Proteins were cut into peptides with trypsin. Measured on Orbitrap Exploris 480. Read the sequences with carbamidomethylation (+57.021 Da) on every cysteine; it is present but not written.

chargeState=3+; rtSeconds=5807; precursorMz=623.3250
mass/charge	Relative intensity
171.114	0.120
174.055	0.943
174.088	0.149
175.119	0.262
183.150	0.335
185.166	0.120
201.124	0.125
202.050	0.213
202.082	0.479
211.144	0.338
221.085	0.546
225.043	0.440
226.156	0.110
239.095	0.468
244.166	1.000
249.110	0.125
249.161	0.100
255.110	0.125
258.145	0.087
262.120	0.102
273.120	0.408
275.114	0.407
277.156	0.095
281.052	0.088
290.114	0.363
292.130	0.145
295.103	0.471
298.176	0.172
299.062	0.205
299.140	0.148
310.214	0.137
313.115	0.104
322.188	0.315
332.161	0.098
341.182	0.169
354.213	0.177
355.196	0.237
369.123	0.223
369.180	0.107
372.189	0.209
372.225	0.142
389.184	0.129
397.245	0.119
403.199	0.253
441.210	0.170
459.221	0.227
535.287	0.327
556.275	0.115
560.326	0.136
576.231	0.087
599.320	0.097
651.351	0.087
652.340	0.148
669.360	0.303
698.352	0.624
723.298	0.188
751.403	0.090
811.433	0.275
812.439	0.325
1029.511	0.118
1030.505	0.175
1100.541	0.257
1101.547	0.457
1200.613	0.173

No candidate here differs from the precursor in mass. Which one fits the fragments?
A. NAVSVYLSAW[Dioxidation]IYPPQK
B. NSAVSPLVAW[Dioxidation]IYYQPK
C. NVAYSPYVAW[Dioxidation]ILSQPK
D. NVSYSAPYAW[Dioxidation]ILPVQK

B; NSAVSPLVAW[Dioxidation]IYYQPK.

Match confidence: probable, 90%
Peak assignments:
174.088  a2+
202.082  b2+
226.156  y2-H2O+
244.166  y2+
255.110  b3-H2O+
258.145  int(SAV)
273.120  b3+
298.176  int(SPL)
310.214  int(PLV)
354.213  y3-H2O+
355.196  y3-NH3+
372.189  b4+
372.225  y3+
389.184  int(VAW[Dioxidation])
397.245  int(VSPL)
403.199  int(AW[Dioxidation]I)
441.210  b5-H2O+
459.221  b5+
535.287  y4+
556.275  b6+
599.320  int(PLVAW[Dioxidation])
651.351  b7-H2O+
669.360  b7+
698.352  y5+
751.403  b8-NH3+
811.433  y6+
1029.511  y7+
1100.541  y8+